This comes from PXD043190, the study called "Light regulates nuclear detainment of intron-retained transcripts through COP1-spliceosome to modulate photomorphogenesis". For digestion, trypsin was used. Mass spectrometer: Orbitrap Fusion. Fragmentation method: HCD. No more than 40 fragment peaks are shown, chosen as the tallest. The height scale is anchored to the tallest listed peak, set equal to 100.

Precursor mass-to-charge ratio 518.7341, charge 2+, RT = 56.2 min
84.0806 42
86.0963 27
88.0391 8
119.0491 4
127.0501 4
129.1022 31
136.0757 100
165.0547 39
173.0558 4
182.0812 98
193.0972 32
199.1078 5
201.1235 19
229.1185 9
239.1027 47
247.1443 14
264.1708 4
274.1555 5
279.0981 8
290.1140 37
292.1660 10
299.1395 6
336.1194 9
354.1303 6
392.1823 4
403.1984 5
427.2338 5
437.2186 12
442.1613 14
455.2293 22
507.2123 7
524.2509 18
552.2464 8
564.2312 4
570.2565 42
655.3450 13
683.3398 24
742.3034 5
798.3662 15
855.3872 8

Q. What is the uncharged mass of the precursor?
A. 1035.454 Da, from (m/z − 1.00728) × 2.

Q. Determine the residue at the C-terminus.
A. Y (tyrosine).

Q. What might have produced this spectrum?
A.
- KYYDIDGY [99%]

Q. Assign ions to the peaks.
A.
182.0812,y1 +Y
239.1027,y2 +G
354.1303,y3 +D
292.1660,b2 +KY
455.2293,b3 +Y
570.2565,b4 +D
683.3398,b5 +I
798.3662,b6 +D
855.3872,b7 +G
336.1194,y3-H2O
564.2312,y5-H2O
274.1555,b2-H2O
437.2186,b3-H2O
552.2464,b4-H2O
264.1708,a2
427.2338,a3
655.3450,a5
173.0558,int(DG)
201.1235,int(DI-CO)
229.1185,int(DI)
279.0981,int(YD)
392.1823,int(YDI)
442.1613,int(YYD)
507.2123,int(YDID)
84.0806,immonium K-NH3
86.0963,immonium L/I
88.0391,immonium D
136.0757,immonium Y

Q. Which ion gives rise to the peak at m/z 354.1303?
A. The annotation at m/z 354.1303 is y3, which stands for the last 3 residues (DGY), charge 1+.

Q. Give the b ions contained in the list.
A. b2, b3, b4, b5, b6 and b7.